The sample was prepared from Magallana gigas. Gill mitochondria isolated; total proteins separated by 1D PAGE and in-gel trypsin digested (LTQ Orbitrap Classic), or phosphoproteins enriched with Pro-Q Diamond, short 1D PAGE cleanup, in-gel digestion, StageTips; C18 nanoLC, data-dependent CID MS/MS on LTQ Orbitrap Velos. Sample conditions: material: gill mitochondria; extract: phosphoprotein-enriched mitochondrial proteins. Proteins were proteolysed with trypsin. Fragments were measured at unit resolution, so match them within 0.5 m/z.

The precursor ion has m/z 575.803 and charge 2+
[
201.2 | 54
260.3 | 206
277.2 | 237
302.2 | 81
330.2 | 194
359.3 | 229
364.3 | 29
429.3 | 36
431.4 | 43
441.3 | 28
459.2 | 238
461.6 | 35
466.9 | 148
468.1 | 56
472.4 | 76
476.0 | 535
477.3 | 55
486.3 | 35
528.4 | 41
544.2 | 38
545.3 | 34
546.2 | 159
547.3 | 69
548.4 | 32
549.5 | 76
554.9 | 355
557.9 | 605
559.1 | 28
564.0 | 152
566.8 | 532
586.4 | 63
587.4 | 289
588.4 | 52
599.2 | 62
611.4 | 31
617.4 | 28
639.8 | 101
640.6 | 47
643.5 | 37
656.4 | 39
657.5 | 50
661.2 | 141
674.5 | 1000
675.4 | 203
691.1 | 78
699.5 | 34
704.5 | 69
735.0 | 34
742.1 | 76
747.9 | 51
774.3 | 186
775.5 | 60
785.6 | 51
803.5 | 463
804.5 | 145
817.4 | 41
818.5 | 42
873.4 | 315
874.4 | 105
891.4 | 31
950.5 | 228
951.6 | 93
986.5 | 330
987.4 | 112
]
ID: EAFESDIVLK
Chance of being right: 99%
Competing matches: none found
Molecular formula: C52H83N11O18
Bond coverage: 7 of 9
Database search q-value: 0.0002
Protein match: NAD(P) transhydrogenase, mitochondrial (CGI_10012611, K1QU53)
Annotation:
201.2 b2+
260.3 y2+
330.2 b3-H2O+
359.3 y3+
459.2 b4-H2O+
466.9 y8-H2O++
472.4 y4+
476.0 y8++
477.3 b4+
546.2 b5-H2O+
547.3 b5-H2O+ 13C
566.8 prec-H2O++
587.4 y5+
588.4 y5+ 13C
656.4 y6-H2O+
657.5 y6-NH3+
661.2 b6-H2O+
674.5 y6+
675.4 y6+ 13C
774.3 b7-H2O+
775.5 b7-H2O+ 13C
785.6 y7-H2O+
803.5 y7+
804.5 y7+ 13C
873.4 b8-H2O+
874.4 b8-H2O+ 13C
891.4 b8+
950.5 y8+
951.6 y8+ 13C
986.5 b9-H2O+
987.4 b9-H2O+ 13C